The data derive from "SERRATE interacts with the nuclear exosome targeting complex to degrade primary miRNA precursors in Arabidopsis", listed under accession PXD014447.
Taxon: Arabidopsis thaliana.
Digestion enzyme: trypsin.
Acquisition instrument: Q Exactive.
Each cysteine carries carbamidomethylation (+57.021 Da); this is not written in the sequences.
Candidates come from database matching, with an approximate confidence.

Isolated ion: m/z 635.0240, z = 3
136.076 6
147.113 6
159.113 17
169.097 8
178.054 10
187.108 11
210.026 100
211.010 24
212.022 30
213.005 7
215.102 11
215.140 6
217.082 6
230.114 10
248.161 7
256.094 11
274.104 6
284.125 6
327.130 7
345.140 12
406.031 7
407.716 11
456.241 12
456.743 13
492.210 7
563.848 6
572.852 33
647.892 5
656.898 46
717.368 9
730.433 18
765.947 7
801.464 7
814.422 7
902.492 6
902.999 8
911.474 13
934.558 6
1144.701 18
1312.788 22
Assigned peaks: y1 +K = 147.11; y2 +T = 248.16; y8 = 934.56; y10 +PI = 1144.70; y10 2+ = 572.85; y12 +PA = 1312.79; y12 2+ = 656.90; y13 2+ +F = 730.43; y14 2+ +A = 765.95; y15 2+ +A = 801.46; y17 2+ +N[Deamidated]S = 902.49; b2 +VN[Deamidated] = 215.10; y10-H2O 2+ = 563.85; y12-H2O 2+ = 647.89; b3-H2O = 284.13; a2 = 187.11; int. SAA = 230.11; int. N[Deamidated]SA-H2O = 256.09; int. N[Deamidated]SA = 274.10; int. N[Deamidated]SAA = 345.14; y17 2+ iso1 = 903.00
Suggested sequence: VN[Deamidated]SAAFPAPIEKTISKTK
ID confidence: almost certain, 98%
Runners-up: none
Modifications: deamidation on N2 | Elemental formula: C86H143N21O27 | Calculated monoisotopic mass: 1902.0462 Da | Explained intensity: 47% | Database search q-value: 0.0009 | Residues the ladder does not order: P7-A8, P9-I10, E11-K16